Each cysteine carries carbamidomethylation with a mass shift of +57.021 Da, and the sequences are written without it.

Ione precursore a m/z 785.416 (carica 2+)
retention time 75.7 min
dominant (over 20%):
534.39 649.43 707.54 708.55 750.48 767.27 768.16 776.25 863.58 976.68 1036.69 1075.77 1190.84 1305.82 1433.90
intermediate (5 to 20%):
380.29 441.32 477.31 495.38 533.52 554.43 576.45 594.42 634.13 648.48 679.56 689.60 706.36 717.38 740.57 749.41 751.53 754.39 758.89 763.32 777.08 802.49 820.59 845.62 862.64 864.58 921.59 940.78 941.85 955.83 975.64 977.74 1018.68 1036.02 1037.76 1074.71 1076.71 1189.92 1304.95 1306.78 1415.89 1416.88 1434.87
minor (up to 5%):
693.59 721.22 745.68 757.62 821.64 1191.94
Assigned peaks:
| m/z | ion |
|---|---|
| 976.68 | y(8) |
| 863.58 | y(7) |
| 750.48 | y(6) |
| 776.25 | prec-H2O(2+) |
| 1305.82 | y(11) |
| 1075.77 | y(9) |
| 534.39 | y(4) |
| 1036.69 | b(9) |
| 1433.90 | y(12) |
| 708.55 | y(12)-H2O(2+) |
| 649.43 | y(5) |
| 1190.84 | y(10) |
| 707.54 | b(6) |
| 495.38 | b(4) |
| 820.59 | b(7) |
| 594.42 | b(5) |
| 921.59 | b(8) |
| 977.74 | y(8)+i |
| 1416.88 | y(12)-NH3 |
| 751.53 | y(6)+i |
| 477.31 | b(4)-H2O |
| 1306.78 | y(11)+i |
| 1076.71 | y(9)+i |
| 864.58 | y(7)+i |
| 576.45 | b(5)-H2O |
| 689.60 | b(6)-H2O |
| 380.29 | b(3) |
| 1018.68 | b(9)-H2O |
| 1434.87 | y(12)+i |
| 1037.76 | b(9)+i |
| 845.62 | y(7)-H2O |
| 679.56 | a(6) |
| 1415.89 | y(12)-H2O |
| 1191.94 | y(10)+i |
| 821.64 | b(7)+i |
Match: K[Label:13C(6)15N(2)]QDDVLLTDTTFR[Label:13C(6)15N(4)] (confident, 99%)
Modified residues: a heavy SILAC label on K1 and a heavy SILAC label on R13
Molecular formula: C55[13C]12H110N12[15N]6O24
Explained intensity: 76%
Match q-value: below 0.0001
Protein's organism: Staphylococcus aureus
Precursor neutral mass: 1568.817 Da
Order taken from the database: T10-R13

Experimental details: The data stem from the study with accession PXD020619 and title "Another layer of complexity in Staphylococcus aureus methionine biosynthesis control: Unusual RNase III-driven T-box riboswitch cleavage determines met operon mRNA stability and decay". The sample comes from Staphylococcus aureus subsp. aureus str. Newman. Proteolysis was carried out with trypsin. MS2 fragmentation method: CID. Fragments were measured at unit resolution, so match them within 0.5 m/z.